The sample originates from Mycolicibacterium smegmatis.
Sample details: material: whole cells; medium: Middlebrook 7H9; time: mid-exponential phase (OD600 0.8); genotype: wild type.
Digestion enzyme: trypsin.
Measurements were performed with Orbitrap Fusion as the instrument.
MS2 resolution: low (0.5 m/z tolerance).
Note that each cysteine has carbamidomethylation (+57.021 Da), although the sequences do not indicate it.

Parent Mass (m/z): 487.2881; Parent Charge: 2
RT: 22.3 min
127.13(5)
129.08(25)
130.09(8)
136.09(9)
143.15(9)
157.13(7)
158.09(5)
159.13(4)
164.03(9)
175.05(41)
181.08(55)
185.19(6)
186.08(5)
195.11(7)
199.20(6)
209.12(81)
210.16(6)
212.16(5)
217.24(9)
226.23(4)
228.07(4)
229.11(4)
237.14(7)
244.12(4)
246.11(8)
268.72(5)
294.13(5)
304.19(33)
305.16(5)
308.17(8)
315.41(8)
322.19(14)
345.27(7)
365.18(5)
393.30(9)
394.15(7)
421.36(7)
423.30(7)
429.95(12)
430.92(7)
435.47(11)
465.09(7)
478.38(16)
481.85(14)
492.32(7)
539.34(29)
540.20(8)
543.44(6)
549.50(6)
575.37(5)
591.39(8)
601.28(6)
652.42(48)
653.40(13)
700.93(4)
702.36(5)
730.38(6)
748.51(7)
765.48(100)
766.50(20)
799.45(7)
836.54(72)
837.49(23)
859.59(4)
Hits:
  HALLGHVAR - 99%
Modifications: none
Elemental formula: C43H72N16O10
Share of listed intensity explained: 67%
Bonds covered: 8 of 8
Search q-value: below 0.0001
Source protein: FMN-binding negative transcriptional regulator (MSMEI_0525, I7G1Z5)
Location: 48-56
Organism: Mycolicibacterium smegmatis
Order not shown by the fragments: none
Identified fragments:
- y1-18, 157.13
- y1, 175.05
- a2, 181.08
- b2, 209.12
- y2-18, 228.07
- y2-17, 229.11
- y2, 246.11
- a3, 294.13
- b3-18, 304.19
- b3, 322.19
- y3, 345.27
- p-18^2+, 478.38
- b5, 492.32
- y5, 539.34
- y5 isotope, 540.20
- y6, 652.42
- y6 isotope, 653.40
- y7-17, 748.51
- y7, 765.48
- y7 isotope, 766.50
- b8, 799.45
- y8, 836.54
- y8 isotope, 837.49